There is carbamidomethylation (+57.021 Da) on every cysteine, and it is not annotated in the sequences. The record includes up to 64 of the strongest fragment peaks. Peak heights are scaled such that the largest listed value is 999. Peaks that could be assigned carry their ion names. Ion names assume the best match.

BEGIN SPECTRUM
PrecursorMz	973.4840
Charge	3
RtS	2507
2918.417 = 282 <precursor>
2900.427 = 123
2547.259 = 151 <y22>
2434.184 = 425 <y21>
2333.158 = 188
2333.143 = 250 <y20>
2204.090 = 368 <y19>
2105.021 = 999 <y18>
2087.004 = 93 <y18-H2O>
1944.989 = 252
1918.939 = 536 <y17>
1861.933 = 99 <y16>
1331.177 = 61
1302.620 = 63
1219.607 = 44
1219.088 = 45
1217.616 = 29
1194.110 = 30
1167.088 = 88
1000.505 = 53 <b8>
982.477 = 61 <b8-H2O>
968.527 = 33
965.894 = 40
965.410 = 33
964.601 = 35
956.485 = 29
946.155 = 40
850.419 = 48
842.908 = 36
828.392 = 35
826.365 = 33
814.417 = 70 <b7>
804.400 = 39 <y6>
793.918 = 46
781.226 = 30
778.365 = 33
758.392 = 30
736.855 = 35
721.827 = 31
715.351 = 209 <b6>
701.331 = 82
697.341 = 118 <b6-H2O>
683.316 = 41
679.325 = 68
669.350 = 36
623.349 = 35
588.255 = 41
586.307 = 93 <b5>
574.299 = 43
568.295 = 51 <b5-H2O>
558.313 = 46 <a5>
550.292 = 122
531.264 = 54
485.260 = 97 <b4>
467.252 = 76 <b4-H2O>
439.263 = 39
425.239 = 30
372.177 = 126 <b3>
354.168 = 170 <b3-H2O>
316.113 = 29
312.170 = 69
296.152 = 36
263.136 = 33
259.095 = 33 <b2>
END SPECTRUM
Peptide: EELLTEVWGYNAGVTTHTLETHVYR
P(correct): 0.90
Formula: C131H196N34O42 | Calculated mass: 2917.4246 Da | Cleavages seen: 9 of 24 | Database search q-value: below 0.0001 | Observed mass: 2917.430 Da | Stretches of unproven order: Y10-L19, E20-R25

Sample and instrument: Taxon: Caulobacter vibrioides NA1000. The sample: strain: NA1000; material: whole cells. Enzymatic digestion was performed using trypsin. Recorded on timsTOF Pro.